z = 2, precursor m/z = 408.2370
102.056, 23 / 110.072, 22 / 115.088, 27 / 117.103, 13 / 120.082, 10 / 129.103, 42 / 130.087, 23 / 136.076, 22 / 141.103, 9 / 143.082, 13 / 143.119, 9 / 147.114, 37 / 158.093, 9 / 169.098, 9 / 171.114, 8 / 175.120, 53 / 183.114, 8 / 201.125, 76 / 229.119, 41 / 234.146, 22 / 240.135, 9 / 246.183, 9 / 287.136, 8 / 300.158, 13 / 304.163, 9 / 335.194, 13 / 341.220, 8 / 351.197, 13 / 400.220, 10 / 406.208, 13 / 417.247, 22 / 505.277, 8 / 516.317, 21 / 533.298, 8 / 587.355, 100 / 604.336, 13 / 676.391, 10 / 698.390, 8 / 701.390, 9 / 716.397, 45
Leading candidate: VEAVLER [99%]
Modified residues: none
Calculated monoisotopic mass: 814.4549 Da
Explained intensity: 55%
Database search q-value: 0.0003
Peak identities: 102.056 immonium E; 143.119 internal AV-CO; 158.093 y1-NH3; 171.114 internal AV; 175.120 y1; 201.125 a2; 229.119 b2; 287.136 y2-NH3; 300.158 b3; 304.163 y2; 400.220 y3-NH3; 417.247 y3; 516.317 y4; 587.355 y5; 698.390 y6-H2O; 716.397 y6

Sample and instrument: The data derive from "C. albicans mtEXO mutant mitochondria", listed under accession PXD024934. organism=Candida albicans. The sample: material: isolated mitochondria; extract: FASP trypsin digest. Proteins were proteolysed with trypsin. Measured on LTQ Orbitrap Elite (HCD).